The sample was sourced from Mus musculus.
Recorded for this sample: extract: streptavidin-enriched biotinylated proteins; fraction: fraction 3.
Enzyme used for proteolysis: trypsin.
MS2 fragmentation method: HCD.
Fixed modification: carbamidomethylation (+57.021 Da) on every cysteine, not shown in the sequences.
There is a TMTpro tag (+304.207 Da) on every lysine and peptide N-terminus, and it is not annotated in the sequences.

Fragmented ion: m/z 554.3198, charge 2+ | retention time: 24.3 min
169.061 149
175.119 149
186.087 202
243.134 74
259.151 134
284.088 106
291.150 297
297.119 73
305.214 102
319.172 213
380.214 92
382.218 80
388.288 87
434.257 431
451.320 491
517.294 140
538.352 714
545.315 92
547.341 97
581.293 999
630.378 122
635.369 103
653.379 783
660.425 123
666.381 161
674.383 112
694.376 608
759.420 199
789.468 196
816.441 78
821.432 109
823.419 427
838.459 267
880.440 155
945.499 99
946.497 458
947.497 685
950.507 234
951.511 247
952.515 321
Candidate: ELIEGSR
How sure: 90%
Mods: only the fixed ones
Monoisotopic mass: 1106.6256 Da
Stretches of unproven order: G5-S6
Fragment ions:
| m/z | ion |
|---|---|
| 175.119 | y1+ |
| 305.214 | whole tag |
| 319.172 | y3+ |
| 434.257 | b1+ |
| 545.315 | precursor-H2O++ |
| 547.341 | b2+ |
| 660.425 | b3+ |
| 674.383 | y6+ |
| 789.468 | b4+ |